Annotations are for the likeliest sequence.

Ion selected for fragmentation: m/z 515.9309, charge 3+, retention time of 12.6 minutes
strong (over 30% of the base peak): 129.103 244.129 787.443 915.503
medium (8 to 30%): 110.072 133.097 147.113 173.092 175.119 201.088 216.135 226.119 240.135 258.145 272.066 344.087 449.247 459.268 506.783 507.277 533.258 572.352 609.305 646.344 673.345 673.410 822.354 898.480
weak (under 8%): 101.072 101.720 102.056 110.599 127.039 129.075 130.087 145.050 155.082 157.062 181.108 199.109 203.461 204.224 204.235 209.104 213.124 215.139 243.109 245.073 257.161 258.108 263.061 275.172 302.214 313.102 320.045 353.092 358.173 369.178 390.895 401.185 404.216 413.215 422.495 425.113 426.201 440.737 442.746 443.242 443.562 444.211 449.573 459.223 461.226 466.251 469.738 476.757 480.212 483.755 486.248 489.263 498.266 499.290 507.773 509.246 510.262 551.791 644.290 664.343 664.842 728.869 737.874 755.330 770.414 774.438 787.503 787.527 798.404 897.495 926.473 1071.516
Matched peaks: 147.113 [y1], 275.172 [y2], 404.216 [y3], 533.258 [y4], 646.344 [y5], 774.438 [y6], 551.791 [y9++], 609.305 [y10++], 737.874 [y12++], 201.088 [b2], 444.211 [b4], 644.290 [b6], 129.103 [y1-H2O], 130.087 [y1-NH3], 257.161 [y2-H2O], 258.145 [y2-NH3], 442.746 [y7-H2O++], 443.242 [y7-NH3++], 664.343 [y11-H2O++], 664.842 [y11-NH3++], 728.869 [y12-H2O++], 426.201 [b4-H2O], 498.266 [b9-H2O++], 173.092 [a2], 499.290 [internal EQKI], 101.072 [immonium Q], 102.056 [immonium E]
Top candidate: AEKDAEQKIEEQK, probability 99%
Modifications: none
Molecular formula: C64H108N18O26
Theoretical neutral mass: 1544.7682 Da
Precursor error: +1.7 ppm
Intensity explained: 24%
Cleavages seen: 11 of 12
From protein: Coiled-coil domain-containing protein 174 (CCDC174, Q6PII3)
Protein positions: 65-77
Order not fixed by the main ion series: A5-E6

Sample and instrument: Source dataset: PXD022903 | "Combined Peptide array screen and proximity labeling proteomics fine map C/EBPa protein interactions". The sample was sourced from Homo sapiens. The proteins were cleaved with trypsin. The fragmentation method was HCD.